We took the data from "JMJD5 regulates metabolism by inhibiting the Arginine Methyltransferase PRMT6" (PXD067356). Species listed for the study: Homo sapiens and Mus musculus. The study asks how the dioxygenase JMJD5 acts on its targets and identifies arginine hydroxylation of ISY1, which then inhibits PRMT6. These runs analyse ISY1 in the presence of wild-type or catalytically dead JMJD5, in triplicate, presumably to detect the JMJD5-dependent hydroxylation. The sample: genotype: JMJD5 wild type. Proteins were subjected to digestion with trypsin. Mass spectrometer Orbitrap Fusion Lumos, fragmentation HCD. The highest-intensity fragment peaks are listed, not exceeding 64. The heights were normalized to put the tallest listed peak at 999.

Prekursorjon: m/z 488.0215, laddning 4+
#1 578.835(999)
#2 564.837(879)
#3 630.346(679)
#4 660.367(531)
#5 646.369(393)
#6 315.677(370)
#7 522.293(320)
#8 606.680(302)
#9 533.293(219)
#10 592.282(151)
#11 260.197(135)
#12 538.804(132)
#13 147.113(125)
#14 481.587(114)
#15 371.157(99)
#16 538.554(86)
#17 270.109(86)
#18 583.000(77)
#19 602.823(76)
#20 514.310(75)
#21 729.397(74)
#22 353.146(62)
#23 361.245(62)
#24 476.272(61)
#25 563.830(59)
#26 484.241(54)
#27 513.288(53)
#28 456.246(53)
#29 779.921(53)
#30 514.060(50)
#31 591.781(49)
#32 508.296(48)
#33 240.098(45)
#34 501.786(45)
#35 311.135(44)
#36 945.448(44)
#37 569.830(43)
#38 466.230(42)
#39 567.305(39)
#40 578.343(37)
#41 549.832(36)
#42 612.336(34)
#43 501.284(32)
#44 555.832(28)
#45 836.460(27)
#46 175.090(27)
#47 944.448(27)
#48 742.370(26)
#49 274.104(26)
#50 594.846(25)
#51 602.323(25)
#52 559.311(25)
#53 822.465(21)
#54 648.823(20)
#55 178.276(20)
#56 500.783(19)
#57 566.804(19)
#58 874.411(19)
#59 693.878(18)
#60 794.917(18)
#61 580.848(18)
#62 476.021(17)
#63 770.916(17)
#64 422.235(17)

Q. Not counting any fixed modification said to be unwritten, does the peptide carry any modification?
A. Nope.

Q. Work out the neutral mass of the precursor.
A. Subtract 1.00728 from the m/z and multiply the result by 4: 1948.057 Da.

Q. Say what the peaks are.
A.
147.113  y1 +K
260.197  y2 +I
361.245  y3 +T
476.272  y4 +D
533.293  y5 +G
630.346  y6 +P
315.677  y6²⁺
583.000  y15³⁺
606.680  y16³⁺ +A
422.235  b7²⁺
522.293  b9²⁺ +LS
578.835  b10²⁺ +L
660.367  b11²⁺ +Y
794.917  b14²⁺ +PGD
612.336  y6-H2O
513.288  b9-H2O²⁺
569.830  b10-H2O²⁺
175.090  a2
270.109  int. PGD
274.104  int. GDT
371.157  int. PGDT
484.241  int. PGDTI

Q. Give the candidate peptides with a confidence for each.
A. {"MALRQSRLSLYPGDTIK": "99%"}

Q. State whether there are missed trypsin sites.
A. 2; cleavage was missed after R4 and R7.

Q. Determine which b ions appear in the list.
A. b7, b9, b10, b11 and b14.